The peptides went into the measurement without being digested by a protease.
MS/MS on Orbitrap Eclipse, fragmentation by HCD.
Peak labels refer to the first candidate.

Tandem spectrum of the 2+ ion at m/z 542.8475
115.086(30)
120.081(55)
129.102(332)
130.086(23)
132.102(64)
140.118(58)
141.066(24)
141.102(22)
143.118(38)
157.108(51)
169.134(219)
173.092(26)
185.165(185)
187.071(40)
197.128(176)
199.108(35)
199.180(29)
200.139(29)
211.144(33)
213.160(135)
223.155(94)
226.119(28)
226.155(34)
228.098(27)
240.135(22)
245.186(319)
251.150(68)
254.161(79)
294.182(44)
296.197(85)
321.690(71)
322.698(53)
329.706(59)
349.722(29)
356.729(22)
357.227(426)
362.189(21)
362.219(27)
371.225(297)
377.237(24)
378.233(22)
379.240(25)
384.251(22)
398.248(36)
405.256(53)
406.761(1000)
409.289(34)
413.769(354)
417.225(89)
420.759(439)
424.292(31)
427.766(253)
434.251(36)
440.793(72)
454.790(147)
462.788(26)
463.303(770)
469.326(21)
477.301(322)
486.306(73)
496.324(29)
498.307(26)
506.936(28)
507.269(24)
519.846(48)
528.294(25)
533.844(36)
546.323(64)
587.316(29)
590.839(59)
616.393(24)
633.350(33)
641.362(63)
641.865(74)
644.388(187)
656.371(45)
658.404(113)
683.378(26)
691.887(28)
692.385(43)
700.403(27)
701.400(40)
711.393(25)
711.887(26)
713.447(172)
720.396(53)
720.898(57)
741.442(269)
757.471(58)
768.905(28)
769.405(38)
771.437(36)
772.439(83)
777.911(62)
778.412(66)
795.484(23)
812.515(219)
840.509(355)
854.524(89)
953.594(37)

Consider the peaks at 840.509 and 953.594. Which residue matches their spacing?
Delta = 113.085; match: leucine or isoleucine (L/I) (residue mass 113.084).

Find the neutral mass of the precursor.
1083.680 Da, found by subtracting 1.00728 from the m/z and multiplying the difference by 2.

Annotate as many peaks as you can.
y1 +L 132.102
y2 +L 245.186
b2 +RP 254.161
b3 +Y 417.225
b5^2+ +KP 321.690
b6 +V 741.442
b6^2+ 371.225
b7 +V 840.509
b7^2+ 420.759
b8 +L 953.594
b8^2+ 477.301
b4-17 528.294
b6-18^2+ 362.219
a6 713.447
a7 812.515
precursor-18^2+ 533.844
internal-PVV 296.197
internal-KPVV 424.292

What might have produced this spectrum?
RPYKPVVLL
How sure: 99%

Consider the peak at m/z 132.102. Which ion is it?
The peak at m/z 132.102 comes from y1, that is, the last residue (L), charge 1+.

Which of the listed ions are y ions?
y1 and y2.

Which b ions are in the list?
b2, b3, b5, b6, b7 and b8.

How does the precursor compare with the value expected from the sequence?
Calculation gives m/z 542.8475, hence an error of 0.0 ppm.